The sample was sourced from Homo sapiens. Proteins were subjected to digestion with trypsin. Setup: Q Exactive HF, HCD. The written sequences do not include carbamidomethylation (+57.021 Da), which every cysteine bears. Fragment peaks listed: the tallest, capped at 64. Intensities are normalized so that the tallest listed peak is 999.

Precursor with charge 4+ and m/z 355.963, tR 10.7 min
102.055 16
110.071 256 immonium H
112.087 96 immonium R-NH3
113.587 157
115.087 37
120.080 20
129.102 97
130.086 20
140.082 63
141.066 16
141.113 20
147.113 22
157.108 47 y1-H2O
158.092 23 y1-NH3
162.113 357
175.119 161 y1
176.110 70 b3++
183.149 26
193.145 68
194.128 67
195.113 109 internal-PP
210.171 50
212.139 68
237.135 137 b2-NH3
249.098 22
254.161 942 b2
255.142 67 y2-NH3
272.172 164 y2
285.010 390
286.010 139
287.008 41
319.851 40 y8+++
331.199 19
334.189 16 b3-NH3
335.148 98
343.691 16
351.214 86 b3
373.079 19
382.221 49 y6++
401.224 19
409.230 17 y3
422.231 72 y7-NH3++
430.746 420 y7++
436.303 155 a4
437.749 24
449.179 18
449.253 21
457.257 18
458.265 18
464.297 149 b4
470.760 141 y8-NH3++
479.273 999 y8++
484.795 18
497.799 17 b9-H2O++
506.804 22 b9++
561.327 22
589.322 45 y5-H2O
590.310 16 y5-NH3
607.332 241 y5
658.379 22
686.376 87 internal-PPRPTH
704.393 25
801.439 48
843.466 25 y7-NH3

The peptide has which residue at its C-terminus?
Residue: arginine (R).

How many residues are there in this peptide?
Its length is 12 residues.

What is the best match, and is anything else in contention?
  RPPLPPRPTHPR (0.99)

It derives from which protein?
Target of Nesh-SH3 (ABI3BP, Q7Z7G0), residues 699 to 710.

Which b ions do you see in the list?
b2, b3, b4 and b9.